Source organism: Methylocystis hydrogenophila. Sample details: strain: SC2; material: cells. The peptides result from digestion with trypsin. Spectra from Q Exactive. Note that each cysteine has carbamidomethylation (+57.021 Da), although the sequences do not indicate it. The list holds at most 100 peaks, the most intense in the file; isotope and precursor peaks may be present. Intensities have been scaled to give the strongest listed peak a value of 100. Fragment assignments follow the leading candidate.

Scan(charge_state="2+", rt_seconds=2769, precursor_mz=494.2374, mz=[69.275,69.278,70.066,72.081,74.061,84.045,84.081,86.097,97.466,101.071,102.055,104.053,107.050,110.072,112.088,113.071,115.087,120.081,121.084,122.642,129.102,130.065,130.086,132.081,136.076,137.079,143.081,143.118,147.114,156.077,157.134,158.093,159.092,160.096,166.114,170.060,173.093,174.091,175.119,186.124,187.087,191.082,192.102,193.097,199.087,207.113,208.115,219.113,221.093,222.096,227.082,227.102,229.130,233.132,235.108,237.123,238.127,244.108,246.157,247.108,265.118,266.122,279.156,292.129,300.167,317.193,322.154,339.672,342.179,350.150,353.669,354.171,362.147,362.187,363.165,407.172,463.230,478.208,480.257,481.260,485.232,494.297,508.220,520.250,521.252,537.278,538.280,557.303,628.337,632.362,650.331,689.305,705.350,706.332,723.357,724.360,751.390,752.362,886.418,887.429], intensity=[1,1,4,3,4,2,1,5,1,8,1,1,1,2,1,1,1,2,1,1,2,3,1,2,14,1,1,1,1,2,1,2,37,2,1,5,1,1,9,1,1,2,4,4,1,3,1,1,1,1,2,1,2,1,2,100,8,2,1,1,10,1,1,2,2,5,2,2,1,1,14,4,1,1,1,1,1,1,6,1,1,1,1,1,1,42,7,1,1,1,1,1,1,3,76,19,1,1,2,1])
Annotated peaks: [(175.119, "y1 +R"), (246.157, "y2 +A"), (317.193, "y3 +A"), (480.257, "y4 +Y"), (537.278, "y5 +G"), (723.357, "y6 +W"), (886.418, "y7 +Y"), (265.118, "b2 +TY"), (508.220, "b4 +WG"), (158.093, "y1-NH3"), (229.130, "y2-NH3"), (300.167, "y3-NH3"), (463.230, "y4-NH3"), (520.250, "y5-NH3"), (706.332, "y6-NH3"), (353.669, "y6-NH3 2+"), (247.108, "b2-H2O"), (74.061, "a1"), (237.123, "a2"), (485.232, "p-H2O 2+"), (115.087, "AA-CO internal"), (143.081, "AA internal"), (193.097, "GY-CO internal"), (207.113, "YA-CO internal"), (221.093, "GY internal"), (235.108, "YA internal"), (244.108, "WG internal"), (292.129, "GYA internal"), (322.154, "YW-CO internal"), (350.150, "YW internal"), (363.165, "GYAA internal"), (407.172, "YWG internal"), (478.208, "WGYA internal"), (112.088, "imm. R-NH3"), (136.076, "imm. Y"), (159.092, "imm. W"), (137.079, "imm. Y M+1"), (160.096, "imm. W M+1"), (208.115, "YA-CO internal M+1"), (238.127, "a2 M+1"), (266.122, "b2 M+1"), (354.171, "y6-NH3 2+ M+1"), (481.260, "y4 M+1"), (521.252, "y5-NH3 M+1"), (538.280, "y5 M+1"), (724.360, "y6 M+1"), (887.429, "y7 M+1")]
Call: TYWGYAAR
Chance of being right: 99%
Modifications: none | Elemental formula: C47H62N12O12 | Matched intensity: 85% | Cleavages seen: 7 of 7 | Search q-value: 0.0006 | Order not fixed by the main ion series: none